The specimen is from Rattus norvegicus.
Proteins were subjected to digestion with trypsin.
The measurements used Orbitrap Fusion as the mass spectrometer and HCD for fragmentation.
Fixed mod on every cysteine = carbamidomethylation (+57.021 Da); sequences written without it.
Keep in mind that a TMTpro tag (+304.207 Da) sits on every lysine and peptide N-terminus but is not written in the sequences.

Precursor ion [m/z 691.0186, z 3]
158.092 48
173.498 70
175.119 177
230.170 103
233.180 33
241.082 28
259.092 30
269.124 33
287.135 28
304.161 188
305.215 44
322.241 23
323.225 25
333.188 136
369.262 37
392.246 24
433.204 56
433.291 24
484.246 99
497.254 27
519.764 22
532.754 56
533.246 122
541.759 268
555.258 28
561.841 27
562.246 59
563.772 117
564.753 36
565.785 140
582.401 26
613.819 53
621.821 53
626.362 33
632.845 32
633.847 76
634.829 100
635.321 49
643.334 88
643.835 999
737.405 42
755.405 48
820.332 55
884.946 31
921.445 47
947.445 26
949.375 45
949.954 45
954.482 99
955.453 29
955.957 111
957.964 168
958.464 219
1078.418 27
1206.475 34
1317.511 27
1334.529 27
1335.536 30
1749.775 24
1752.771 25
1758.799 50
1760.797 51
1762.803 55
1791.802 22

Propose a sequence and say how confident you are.
KQQEEEEEEER
Estimated probability: 99%
Not ruled out: none

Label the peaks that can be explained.
y2+ at 304.16, y1+ at 175.12, y4+ at 562.25, y3+ at 433.20, y6+ at 820.33, b7++ at 755.41, y1-NH3+ at 158.09, y7+ at 949.38, tag ion at 305.22, b1++ at 369.26, y9+ at 1206.48, b5++ at 626.36, y10+ isotope at 1335.54, y2-NH3+ at 287.14, y10+ at 1334.53, y10-NH3+ at 1317.51, y8+ at 1078.42, b4++ at 561.84, b2++ at 433.29

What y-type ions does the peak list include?
y1, y2, y3, y4, y6, y7, y8, y9 and y10.

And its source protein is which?
Chromogranin-A (Chga, P10354), residues 341 to 351.